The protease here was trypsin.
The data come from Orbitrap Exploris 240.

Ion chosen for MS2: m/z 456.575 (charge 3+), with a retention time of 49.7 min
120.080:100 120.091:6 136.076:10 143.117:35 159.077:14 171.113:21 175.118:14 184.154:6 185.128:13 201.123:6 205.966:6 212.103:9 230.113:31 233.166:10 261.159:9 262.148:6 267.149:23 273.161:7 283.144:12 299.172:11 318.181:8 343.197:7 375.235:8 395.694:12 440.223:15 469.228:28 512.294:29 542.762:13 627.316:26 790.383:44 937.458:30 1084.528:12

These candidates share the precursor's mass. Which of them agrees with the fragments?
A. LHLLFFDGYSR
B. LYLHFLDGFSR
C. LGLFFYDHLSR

Candidate C. In terms of matched b and y ions, the counts are 2 for A, 2 for B and 12 for C.

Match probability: 99%
Identified fragments: imm F at 120.080, imm Y at 136.076, a2+ at 143.117, b2+ at 171.113, y1+ at 175.118, internal-LS at 201.123, internal-LF-CO at 233.166, internal-LF at 261.159, y2+ at 262.148, internal-GLF at 318.181, y3+ at 375.235, y6++ at 395.694, y7++ at 469.228, y4+ at 512.294, y8++ at 542.762, y5+ at 627.316, y6+ at 790.383, y7+ at 937.458, y8+ at 1084.528